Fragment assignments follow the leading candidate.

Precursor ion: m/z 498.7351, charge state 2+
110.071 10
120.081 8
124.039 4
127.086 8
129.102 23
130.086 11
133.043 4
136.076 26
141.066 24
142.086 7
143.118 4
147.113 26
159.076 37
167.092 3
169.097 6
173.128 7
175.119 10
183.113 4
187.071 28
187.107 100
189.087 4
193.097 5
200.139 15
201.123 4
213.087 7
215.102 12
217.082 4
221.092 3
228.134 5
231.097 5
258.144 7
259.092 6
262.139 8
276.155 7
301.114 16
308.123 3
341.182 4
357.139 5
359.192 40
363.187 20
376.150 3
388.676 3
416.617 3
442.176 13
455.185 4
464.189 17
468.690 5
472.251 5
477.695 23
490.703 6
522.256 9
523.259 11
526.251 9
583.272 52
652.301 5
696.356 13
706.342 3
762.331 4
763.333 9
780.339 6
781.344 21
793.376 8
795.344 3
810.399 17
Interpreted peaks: y1-H2O (129.10); y1-NH3 (130.09); immonium Y (136.08); y1 (147.11); a2 (159.08); b2 (187.07); y2-H2O (258.14); y2 (276.16); b3 (301.11); int. GYS (308.12); y3 (363.19); y4 (526.25); y5 (583.27); y6 (696.36); y7-NH3 (793.38); y7 (810.40)
Best candidate: GENIGYSEK - almost certain, 99%
Chemical formula: C42H65N11O17 | Theoretical neutral mass: 995.4560 Da | Protein match: Sodium/potassium-transporting ATPase subunit beta (ATP1B1, G3MWR4) | Residues: 280-288 | Protein's organism: Bos taurus | Measured neutral mass: 995.456 Da | Order not shown by the fragments: G1-E2

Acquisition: The sample material stems from Bos taurus. Protein cleavage by trypsin. Mass spectrometer Orbitrap Exploris 480, fragmentation HCD.